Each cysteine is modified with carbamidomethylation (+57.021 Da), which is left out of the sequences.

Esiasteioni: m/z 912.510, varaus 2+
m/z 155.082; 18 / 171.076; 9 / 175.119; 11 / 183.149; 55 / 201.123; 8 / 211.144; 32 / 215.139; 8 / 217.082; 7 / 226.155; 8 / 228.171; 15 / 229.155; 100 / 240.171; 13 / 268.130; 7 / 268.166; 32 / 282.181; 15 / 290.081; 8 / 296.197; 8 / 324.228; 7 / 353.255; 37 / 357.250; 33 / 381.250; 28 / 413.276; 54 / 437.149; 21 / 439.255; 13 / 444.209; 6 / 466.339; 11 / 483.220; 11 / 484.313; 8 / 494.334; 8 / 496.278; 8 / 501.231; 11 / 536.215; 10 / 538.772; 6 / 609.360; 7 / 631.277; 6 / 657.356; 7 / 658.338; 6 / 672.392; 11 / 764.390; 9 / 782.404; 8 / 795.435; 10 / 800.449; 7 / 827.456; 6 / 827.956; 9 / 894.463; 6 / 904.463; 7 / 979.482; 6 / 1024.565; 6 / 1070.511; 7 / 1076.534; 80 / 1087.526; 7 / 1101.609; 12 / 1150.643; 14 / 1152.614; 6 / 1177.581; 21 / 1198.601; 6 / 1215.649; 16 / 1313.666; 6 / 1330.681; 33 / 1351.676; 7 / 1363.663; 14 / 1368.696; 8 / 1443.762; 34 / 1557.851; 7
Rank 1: IGPILDNSTLQSEVKPI
Estimated confidence: confident, 99%
Mods: none; Matched intensity: 49%; Bonds covered: 11 of 16; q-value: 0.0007; Precursor neutral mass: 1823.005 Da; Peptide ends: one end was not made by the enzyme; Residues whose order the peaks leave open: I1-G2, S8-L10, S12-E13, P16-I17
Fragment assignments:
211.14	y(2)-H2O
229.16	y(2)
240.17	a(3)
268.17	b(3)
324.23	int(PIL)
353.26	a(4)
357.25	y(3)
381.25	b(4)
439.26	int(PILD)
444.21	int(QSEV)
466.34	a(5)
494.33	b(5)
609.36	b(6)
672.39	y(6)
800.45	y(7)
827.46	y(15)(2+)
827.96	y(15)(2+)+i
894.46	b(9)-NH3
1024.57	b(10)
1101.61	y(10)
1152.61	b(11)
1215.65	y(11)
1313.67	y(12)-NH3
1330.68	y(12)
1351.68	b(13)-NH3
1368.70	b(13)
1443.76	y(13)

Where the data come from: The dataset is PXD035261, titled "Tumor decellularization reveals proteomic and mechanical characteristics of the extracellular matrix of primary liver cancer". Species sampled: Homo sapiens. The protease used was trypsin. MS2 spectra: HCD, acquired on Orbitrap Fusion Lumos.